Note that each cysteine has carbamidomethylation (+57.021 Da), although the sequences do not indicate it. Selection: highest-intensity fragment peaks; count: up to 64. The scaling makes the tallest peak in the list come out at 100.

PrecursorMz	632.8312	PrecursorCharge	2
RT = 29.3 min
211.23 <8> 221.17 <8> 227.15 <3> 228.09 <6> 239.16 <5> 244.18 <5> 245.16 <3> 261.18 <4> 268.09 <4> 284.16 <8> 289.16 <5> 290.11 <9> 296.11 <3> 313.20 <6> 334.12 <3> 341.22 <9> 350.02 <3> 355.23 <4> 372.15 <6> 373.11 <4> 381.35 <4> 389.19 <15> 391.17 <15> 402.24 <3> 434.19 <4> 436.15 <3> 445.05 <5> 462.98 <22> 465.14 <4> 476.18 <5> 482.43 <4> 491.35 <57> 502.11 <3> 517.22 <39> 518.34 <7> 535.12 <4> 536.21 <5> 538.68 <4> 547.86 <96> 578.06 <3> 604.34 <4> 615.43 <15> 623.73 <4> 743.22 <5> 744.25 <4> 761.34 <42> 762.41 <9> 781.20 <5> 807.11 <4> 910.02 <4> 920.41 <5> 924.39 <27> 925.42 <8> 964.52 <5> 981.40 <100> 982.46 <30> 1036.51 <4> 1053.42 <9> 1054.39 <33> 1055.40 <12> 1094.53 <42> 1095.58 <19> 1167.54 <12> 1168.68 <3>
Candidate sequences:
  GILGYEDKVDR 99%
Mods: none
Chemical formula: C55H89N15O19
Precursor error: +1.5 ppm
Matched intensity: 68%
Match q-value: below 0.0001
From protein: Penicillin-binding protein 4* (pbpE, P32959)
Protein positions: 78-88
Neutral mass: 1263.648 Da
Peak annotations:
284.16,b3
290.11,y2
313.20,a4
341.22,b4
381.35,y6++
389.19,y3
462.98,y7++
491.35,y8++
517.22,y4
518.34,y4 isotope
547.86,y9++
604.34,y10++
761.34,y6
762.41,y6 isotope
924.39,y7
925.42,y7 isotope
981.40,y8
982.46,y8 isotope
1094.53,y9
1095.58,y9 isotope

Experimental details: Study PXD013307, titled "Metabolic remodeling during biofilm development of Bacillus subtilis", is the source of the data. Sample species: Bacillus subtilis subsp. subtilis NCIB 3610 = ATCC 6051 = DSM 10. Experimental condition: strain: NCIB 3610; material: pellicle biofilm cells; time: 32 h. The digest was prepared with trypsin. Peptide fragmentation: HCD. Fragment tolerance: 0.5 m/z.